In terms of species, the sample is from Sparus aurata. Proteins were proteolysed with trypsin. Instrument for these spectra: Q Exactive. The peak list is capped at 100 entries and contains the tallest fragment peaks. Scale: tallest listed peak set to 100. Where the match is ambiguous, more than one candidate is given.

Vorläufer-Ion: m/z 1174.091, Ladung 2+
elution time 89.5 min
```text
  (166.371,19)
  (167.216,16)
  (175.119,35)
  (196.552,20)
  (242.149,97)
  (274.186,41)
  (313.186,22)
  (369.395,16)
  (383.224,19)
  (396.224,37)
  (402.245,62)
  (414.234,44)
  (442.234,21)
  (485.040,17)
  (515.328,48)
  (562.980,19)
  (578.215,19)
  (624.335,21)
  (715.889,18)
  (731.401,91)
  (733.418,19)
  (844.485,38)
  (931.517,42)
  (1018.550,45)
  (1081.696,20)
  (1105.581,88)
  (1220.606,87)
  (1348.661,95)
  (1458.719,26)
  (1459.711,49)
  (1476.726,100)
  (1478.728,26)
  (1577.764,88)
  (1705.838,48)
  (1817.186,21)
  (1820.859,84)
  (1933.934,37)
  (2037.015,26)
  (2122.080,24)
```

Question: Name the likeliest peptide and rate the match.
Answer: LQATLDQTQQDSSSLSELQVR
P(correct): 99%
Other candidates: none found

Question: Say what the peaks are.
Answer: 175.119 (y1), 242.149 (b2), 274.186 (y2), 313.186 (b3), 396.224 (b4-H2O), 402.245 (y3), 414.234 (b4), 515.328 (y4), 624.335 (b6-H2O), 731.401 (y6), 844.485 (y7), 931.517 (y8), 1018.550 (y9), 1105.581 (y10), 1220.606 (y11), 1348.661 (y12), 1458.719 (y13-H2O), 1476.726 (y13), 1577.764 (y14), 1705.838 (y15), 1820.859 (y16), 1933.934 (y17)

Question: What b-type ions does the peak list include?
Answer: b2, b3 and b4.

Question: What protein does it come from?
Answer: Ribosome binding protein 1a (RRBP1, A0A671YV38), residues 566 to 586.

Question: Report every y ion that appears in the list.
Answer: y1, y2, y3, y4, y6, y7, y8, y9, y10, y11, y12, y13, y14, y15, y16 and y17.